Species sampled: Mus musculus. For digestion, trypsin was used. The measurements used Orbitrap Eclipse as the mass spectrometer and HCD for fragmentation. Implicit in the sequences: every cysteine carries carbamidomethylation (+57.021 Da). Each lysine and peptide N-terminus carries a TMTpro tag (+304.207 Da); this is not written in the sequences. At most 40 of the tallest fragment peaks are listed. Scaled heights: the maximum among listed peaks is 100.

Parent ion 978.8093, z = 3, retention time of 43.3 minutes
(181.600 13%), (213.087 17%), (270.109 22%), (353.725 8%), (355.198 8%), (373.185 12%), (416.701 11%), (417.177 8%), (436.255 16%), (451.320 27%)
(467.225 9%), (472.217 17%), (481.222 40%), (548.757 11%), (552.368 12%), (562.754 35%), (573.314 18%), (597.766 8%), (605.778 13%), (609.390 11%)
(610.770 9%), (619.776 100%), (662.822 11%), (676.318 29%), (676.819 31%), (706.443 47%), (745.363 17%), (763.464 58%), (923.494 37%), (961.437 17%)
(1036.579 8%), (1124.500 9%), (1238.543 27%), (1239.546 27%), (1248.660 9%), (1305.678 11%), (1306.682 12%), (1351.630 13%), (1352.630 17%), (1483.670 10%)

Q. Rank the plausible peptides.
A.
1) MHGDSEYNIMFGPDICGPGTK: very high, 99%

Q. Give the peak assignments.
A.
213.09  PD internal
270.11  GPD internal
353.73  y4++
373.19  b4++
416.70  b5++
417.18  FGPD internal
436.26  b1
451.32  y1
472.22  b6-H2O++
481.22  b6++
552.37  y2
562.75  b7++
573.31  b2
609.39  y3
610.77  b8-H2O++
619.78  b8++
676.32  b9++
676.82  b9++ 13C
706.44  y4
745.36  b4
763.46  y5
923.49  y6
961.44  b6
1036.58  y7
1124.50  b7
1238.54  b8
1239.55  b8 13C
1248.66  y9
1305.68  y10
1306.68  y10 13C
1351.63  b9
1352.63  b9 13C

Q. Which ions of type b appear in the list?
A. b1, b2, b4, b5, b6, b7, b8 and b9.

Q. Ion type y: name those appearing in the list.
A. y1, y2, y3, y4, y5, y6, y7, y9 and y10.

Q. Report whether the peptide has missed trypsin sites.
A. Zero missed sites.

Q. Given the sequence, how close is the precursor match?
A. Referenced to the computed m/z of 978.8075, the error is +1.8 ppm.